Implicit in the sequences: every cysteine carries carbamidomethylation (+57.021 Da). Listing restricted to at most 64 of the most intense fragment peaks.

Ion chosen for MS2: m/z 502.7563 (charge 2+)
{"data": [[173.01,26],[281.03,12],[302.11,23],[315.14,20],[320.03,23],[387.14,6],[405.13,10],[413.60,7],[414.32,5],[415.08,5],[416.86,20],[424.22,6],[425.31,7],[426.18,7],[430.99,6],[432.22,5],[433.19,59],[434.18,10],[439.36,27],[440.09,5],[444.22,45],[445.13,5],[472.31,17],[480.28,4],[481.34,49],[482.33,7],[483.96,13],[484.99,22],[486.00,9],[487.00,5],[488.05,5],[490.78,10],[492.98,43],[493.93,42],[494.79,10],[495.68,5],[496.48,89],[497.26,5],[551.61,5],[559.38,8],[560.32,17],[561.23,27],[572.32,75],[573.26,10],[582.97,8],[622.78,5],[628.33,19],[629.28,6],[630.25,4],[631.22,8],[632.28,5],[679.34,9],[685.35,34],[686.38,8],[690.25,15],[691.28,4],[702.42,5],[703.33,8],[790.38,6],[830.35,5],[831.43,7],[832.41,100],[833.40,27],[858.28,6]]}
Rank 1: [Carbamyl]-EFIQEPAK (probable)
Mods: carbamylation on the N-terminus
Molecular formula: C45H69N11O15
Error: +0.6 ppm
Intensity explained: 50%
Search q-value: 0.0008
Source protein: Protein arginine N-methyltransferase 5 (PRMT5, O14744)
Position in protein: 53-60
Species: Homo sapiens
Order not shown by the fragments: P6-A7
Fragment ions:
173.01 → b1
302.11 → b2-H2O
315.14 → y3
320.03 → b2
405.13 → a3
415.08 → b3-H2O
416.86 → y7++
433.19 → b3
434.18 → b3 M+1
444.22 → y4
445.13 → y4 M+1
561.23 → b4
572.32 → y5
573.26 → y5 M+1
685.35 → y6
686.38 → y6 M+1
690.25 → b5
691.28 → b5 M+1
830.35 → a7
832.41 → y7
833.40 → y7 M+1
858.28 → b7

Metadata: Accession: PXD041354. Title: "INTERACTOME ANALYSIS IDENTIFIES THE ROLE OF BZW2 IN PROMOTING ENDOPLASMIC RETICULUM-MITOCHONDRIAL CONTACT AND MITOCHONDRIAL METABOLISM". The sample was obtained from Homo sapiens. Recorded for this sample: strain: HEK293; material: cells; genotype: stable BZW2 expression; extract: anti-FLAG immunoprecipitation. The sample was digested using trypsin. Instrument: Orbitrap Fusion (fragmentation by CID). MS2 resolution: low (0.5 m/z tolerance).